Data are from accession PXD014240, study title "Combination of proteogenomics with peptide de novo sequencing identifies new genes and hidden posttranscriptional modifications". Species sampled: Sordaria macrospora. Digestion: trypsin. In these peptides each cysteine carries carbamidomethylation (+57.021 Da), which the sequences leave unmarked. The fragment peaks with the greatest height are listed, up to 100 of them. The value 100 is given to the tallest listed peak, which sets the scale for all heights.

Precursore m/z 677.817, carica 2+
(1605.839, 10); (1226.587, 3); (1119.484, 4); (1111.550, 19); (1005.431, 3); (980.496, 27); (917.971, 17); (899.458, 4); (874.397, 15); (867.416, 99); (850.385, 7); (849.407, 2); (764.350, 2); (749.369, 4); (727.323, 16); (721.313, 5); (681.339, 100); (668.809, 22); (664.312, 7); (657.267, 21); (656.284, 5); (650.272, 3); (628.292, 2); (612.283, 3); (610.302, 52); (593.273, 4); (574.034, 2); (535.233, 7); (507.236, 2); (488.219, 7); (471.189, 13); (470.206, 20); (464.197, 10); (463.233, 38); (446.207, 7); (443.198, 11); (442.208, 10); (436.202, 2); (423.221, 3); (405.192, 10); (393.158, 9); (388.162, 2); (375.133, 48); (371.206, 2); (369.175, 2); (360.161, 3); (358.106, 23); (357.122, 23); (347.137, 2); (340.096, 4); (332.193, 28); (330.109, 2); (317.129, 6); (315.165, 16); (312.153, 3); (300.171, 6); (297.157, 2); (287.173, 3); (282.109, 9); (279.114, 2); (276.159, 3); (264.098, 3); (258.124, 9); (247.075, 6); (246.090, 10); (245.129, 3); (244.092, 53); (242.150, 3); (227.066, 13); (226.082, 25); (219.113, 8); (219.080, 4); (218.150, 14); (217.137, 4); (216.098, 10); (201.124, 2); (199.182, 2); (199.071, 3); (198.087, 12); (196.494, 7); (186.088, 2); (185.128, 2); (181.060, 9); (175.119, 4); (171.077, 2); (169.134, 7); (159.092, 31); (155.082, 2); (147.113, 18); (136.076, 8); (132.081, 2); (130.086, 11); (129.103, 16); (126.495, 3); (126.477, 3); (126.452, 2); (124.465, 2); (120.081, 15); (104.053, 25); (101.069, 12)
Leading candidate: QDMLWAFMNAK
How sure: near certain, 99%
Chemical formula: C61H91N15O16S2
Calculated monoisotopic mass: 1353.6210 Da
Explained intensity: 82%
Bond coverage: 9 of 10
Taxon: Sordaria macrospora
Residues whose order the peaks leave open: Q1-D2
Identified fragments:
101.07: a1
104.05: M immonium
120.08: F immonium
129.10: y1-H2O
130.09: y1-NH3
147.11: y1
159.09: W immonium
186.09: int. NA
201.12: y2-NH3
216.10: a2
218.15: y2
219.08: int. DM-CO
219.11: int. AF
226.08: b2-H2O
227.07: b2-NH3
244.09: b2
246.09: int. MN
247.08: int. DM
258.12: int. WA
279.11: int. FM
300.17: int. LW
315.17: y3-NH3
317.13: int. MNA
332.19: y3
347.14: a3
357.12: b3-H2O
358.11: b3-NH3
360.16: int. DML
371.21: int. LWA
375.13: b3
393.16: int. FMN
405.19: int. WAF
446.21: y4-NH3
463.23: y4
464.20: int. AFMN
470.21: b4-H2O
471.19: b4-NH3
488.22: b4
593.27: y5-NH3
610.30: y5
656.28: b5-H2O
657.27: b5-NH3
664.31: y6-NH3
668.81: precursor-H2O 2+
681.34: y6
727.32: b6-H2O
850.39: y7-NH3
867.42: y7
874.40: b7-H2O
980.50: y8
1005.43: b8-H2O
1111.55: y9
1119.48: b9-H2O